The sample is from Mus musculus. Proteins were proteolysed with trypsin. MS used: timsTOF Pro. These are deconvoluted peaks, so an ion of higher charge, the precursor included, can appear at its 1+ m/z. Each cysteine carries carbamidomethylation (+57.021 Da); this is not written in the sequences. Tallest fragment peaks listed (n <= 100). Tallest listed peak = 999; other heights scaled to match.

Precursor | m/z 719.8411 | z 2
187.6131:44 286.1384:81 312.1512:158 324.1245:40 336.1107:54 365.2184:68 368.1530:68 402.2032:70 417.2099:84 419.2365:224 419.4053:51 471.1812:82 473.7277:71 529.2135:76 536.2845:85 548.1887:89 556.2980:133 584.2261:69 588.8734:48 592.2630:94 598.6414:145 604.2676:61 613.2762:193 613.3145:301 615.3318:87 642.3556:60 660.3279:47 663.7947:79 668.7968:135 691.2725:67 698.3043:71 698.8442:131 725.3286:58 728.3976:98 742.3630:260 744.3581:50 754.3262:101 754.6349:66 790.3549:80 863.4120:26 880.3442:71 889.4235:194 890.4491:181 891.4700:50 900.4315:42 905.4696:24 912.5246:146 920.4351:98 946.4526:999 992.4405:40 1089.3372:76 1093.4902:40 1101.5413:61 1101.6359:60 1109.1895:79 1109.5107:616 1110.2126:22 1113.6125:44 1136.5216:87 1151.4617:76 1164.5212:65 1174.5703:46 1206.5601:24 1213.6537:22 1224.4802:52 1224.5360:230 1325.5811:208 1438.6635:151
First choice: LTDYGFEGHPFR, firm, 99%
PTMs: none
Formula: C67H91N17O19
Precursor mass error: -0.0 ppm
Protein: NADH dehydrogenase [ubiquinone] iron-sulfur protein 3, mitochondrial (Ndufs3, Q9DCT2)
Taxon: Mus musculus
Observed mass: 1437.668 Da
Order not shown by the fragments: P10-R12
Annotation: 419.2365 (y3) | 556.2980 (y4) | 613.3145 (y5) | 742.3630 (y6) | 889.4235 (y7) | 946.4526 (y8) | 473.7277 (y8++) | 1109.5107 (y9) | 1224.5360 (y10) | 1325.5811 (y11) | 725.3286 (y6-NH3) | 604.2676 (y10-NH3++) | 312.1512 (b3-H2O) | 1438.6635 (parent)